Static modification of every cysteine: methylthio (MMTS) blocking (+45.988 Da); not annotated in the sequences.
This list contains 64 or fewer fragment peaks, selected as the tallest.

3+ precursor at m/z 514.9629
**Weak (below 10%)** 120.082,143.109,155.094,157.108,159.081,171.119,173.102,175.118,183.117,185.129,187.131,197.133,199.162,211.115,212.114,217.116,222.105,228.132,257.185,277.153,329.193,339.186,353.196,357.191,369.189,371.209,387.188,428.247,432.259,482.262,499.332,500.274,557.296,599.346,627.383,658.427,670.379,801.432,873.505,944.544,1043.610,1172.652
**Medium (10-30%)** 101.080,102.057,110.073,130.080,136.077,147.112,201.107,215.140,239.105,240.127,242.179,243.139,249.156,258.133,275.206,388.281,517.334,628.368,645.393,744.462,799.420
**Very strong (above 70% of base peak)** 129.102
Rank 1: LEKEVAEVQELKK
P(correct): 0.99
Theoretical neutral mass: 1541.8665 Da; Error: +0.3 ppm; Share of listed intensity explained: 44%; Cleavages seen: 9 of 12; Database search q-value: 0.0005
Fragment annotation: y1-H2O 129.102, y1 147.112, a2 215.140, y2 275.206, internal EKE 387.188, y7-H2O++ 428.247, b4-H2O 482.262, b4 500.274, y4 517.334, b5 599.346, y5-H2O 627.383, y5-NH3 628.368, y5 645.393, b6 670.379, y6 744.462, b7 799.420, y7 873.505, y8 944.544, y9 1043.610, y10 1172.652

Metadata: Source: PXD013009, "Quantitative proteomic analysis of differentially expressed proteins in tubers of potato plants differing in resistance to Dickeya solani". The sample material stems from Solanum tuberosum. Experimental condition: material: tuber tissue. Enzymatic digestion was performed using trypsin. MS instrument: Q Exactive.